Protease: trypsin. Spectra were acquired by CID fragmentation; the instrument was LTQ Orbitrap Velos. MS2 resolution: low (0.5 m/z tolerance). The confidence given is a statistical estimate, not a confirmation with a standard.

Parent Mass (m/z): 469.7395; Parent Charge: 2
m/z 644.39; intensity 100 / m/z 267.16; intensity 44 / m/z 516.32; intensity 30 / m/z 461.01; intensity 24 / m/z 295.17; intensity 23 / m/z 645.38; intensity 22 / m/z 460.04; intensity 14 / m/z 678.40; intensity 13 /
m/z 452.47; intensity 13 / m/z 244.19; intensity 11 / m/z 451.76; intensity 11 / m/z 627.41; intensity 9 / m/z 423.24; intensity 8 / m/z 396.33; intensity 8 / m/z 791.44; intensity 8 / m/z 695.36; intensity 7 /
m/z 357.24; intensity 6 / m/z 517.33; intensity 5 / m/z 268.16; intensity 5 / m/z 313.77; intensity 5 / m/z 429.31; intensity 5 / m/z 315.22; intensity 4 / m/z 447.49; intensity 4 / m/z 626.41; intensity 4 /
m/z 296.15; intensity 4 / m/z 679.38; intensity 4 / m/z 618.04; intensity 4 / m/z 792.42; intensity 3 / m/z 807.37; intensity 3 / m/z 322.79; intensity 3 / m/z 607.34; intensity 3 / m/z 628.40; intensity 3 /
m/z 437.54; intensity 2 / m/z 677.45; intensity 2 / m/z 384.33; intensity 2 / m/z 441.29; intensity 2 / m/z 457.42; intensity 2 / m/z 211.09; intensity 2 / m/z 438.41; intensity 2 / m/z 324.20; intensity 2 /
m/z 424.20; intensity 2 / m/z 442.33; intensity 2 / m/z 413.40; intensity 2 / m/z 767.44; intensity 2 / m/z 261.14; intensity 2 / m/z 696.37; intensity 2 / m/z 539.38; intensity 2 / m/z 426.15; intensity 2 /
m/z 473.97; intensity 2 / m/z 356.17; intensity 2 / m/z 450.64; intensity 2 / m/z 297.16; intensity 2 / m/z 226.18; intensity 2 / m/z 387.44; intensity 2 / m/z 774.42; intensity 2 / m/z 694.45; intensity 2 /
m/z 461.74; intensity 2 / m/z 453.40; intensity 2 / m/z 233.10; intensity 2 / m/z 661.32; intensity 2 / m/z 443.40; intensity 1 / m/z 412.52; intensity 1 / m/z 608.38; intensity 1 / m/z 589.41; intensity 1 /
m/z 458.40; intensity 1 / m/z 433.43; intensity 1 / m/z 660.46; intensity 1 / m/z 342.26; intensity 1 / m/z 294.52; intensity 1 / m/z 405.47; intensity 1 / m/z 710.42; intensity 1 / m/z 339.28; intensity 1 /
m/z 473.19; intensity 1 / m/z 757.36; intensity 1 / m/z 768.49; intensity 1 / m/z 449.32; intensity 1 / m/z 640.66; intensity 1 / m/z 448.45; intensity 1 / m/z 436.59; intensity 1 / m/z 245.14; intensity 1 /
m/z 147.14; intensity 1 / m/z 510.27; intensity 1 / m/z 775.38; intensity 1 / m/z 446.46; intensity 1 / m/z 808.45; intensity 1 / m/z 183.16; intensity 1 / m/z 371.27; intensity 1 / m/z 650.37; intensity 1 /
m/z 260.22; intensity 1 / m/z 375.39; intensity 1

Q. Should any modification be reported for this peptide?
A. No.

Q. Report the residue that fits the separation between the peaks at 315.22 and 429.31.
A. The gap comes to 114.09. The residue that fits is asparagine (N), residue mass 114.04.

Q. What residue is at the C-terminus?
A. K = lysine.

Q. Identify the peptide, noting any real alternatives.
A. FFQSNAPK
How sure: 99%

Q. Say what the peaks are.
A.
ion	m/z
y2+	244.19
a2+	267.16
b2+	295.17
y3+	315.22
y6++	322.79
y7++	396.33
b3+	423.24
b3+ isotope	424.20
y4+	429.31
p-H2O++	461.01
y5+	516.32
y5+ isotope	517.33
b5-NH3+	607.34
b5-NH3+ isotope	608.38
y6-H2O+	626.41
y6-NH3+	627.41
y6-NH3+ isotope	628.40
y6+	644.39
y6+ isotope	645.38
b6-H2O+	677.45
b6-NH3+	678.40
b6-NH3+ isotope	679.38
b6+	695.36
b6+ isotope	696.37
y7+	791.44
b7+	792.42